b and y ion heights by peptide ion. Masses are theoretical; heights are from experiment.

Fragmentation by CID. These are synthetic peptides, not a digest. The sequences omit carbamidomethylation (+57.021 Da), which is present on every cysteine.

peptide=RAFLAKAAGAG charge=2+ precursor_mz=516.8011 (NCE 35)
559.335, 10000 [b5];
687.430, 7100 [b6];
415.256, 5200 [b8^2];
488.298, 5200 [b4];
758.467, 4299 [b7];
479.285, 3701 [b10^2];
379.737, 3000 [b7^2];
443.767, 1500 [b9^2];
829.504, 1300 [b8];
375.214, 1100 [b3];
474.267, 1000 [y6];
275.135, 700 [y4];
346.172, 600 [y5];
545.304, 500 [y7];
876.494, 500 [y10];
204.098, 400 [y3];
886.526, 400 [b9];
228.146, 300 [b2];
344.219, 300 [b6^2];
273.156, 200 [y7^2];
658.388, 200 [y8];
805.457, 200 [y9]

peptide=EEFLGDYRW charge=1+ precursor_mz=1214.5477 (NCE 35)
524.262, 10000 [y3];
956.462, 3799 [y7];
1010.458, 2300 [b8];
1085.505, 2100 [y8];
809.394, 100 [y6]

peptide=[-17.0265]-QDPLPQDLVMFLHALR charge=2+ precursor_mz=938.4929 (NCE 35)
720.395, 10000 [y12^2];
825.463, 5498 [y14^2];
887.492, 3601 [y7];
986.560, 1899 [y8];
756.452, 1700 [y6];
496.299, 1500 [y4];
1099.645, 1500 [y9];
609.383, 1200 [y5];
777.341, 1200 [b7];
1214.671, 1200 [y10];
1439.783, 1200 [y12];
989.494, 800 [b9];
890.425, 600 [b8];
324.119, 500 [b3];
359.240, 500 [y3];
437.203, 200 [b4];
662.314, 200 [b6];
1120.534, 200 [b10];
1267.603, 200 [b11];
1342.730, 200 [y11];
1517.746, 200 [b13];
1588.783, 200 [b14];
1701.867, 200 [b15];
288.203, 100 [y2];
607.839, 100 [y10^2];
759.376, 100 [b13^2]

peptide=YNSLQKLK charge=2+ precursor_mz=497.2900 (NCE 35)
716.466, 10000 [y6];
278.114, 4055 [b2];
847.467, 3242 [b7];
415.758, 2433 [y7^2];
367.695, 2162 [b6^2];
388.292, 2162 [y3];
629.434, 2162 [y5];
516.350, 1892 [y4];
830.509, 1892 [y7];
260.197, 1351 [y2];
365.146, 1351 [b3];
478.230, 1351 [b4];
734.383, 1351 [b6];
147.113, 1081 [y1];
358.737, 811 [y6^2];
606.288, 811 [b5];
315.221, 540 [y5^2];
424.237, 270 [b7^2]

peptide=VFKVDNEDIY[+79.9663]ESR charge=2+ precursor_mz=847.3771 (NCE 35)
724.309, 10000 [y11^2];
1220.447, 9399 [y9];
1319.515, 7002 [y10];
1105.420, 5801 [y8];
947.447, 4299 [b8];
747.307, 3899 [y5];
474.307, 3101 [b4];
634.223, 3000 [y4];
862.334, 2900 [y6];
589.334, 2700 [b5];
797.843, 2300 [y12^2];
832.420, 1801 [b7];
991.377, 1500 [y7];
1432.603, 1400 [b11];
716.805, 1200 [b11^2];
1060.531, 1100 [b9];
703.377, 1000 [b6];
262.151, 800 [y2];
375.239, 800 [b3];
391.194, 600 [y3];
1303.561, 500 [b10];
1447.610, 500 [y11];
1519.635, 500 [b12];
530.769, 400 [b9^2];
416.714, 200 [b7^2];
660.261, 200 [y10^2];
553.214, 100 [y8^2]

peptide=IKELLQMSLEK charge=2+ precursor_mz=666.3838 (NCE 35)
1090.581, 10000 [y9];
609.842, 5898 [y10^2];
848.455, 3899 [y7];
961.539, 3601 [y8];
735.371, 3000 [y6];
607.312, 2100 [y5];
476.271, 1801 [y4];
371.229, 1700 [b3];
597.397, 1600 [b5];
1185.655, 1600 [b10];
242.186, 1300 [b2];
484.313, 1000 [b4];
856.496, 1000 [b7];
725.456, 800 [b6];
1056.612, 700 [b9];
943.528, 600 [b8];
389.239, 500 [y3];
276.155, 200 [y2];
593.331, 200 [b10^2]

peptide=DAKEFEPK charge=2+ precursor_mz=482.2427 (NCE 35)
424.729, 10000 [y7^2];
244.166, 5200 [y2];
720.320, 4299 [b6];
389.211, 3701 [y6^2];
649.319, 3601 [y5];
520.277, 1600 [y4];
444.209, 900 [b4];
777.414, 800 [y6];
315.166, 300 [b3];
591.277, 300 [b5];
147.113, 200 [y1];
373.208, 200 [y3];
187.071, 100 [b2];
817.373, 100 [b7]

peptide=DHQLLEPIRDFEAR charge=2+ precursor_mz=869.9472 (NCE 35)
812.434, 10000 [y13^2];
522.267, 900 [y4];
1217.627, 900 [b10];
1493.738, 700 [b12];
1003.532, 500 [y8];
1102.600, 400 [b9];
736.362, 300 [b6];
246.156, 200 [y2];
494.236, 200 [b4];
607.320, 200 [b5];
1564.775, 200 [b13];
381.152, 100 [b3];
637.294, 100 [y5];
782.891, 100 [b13^2];
833.415, 100 [b7]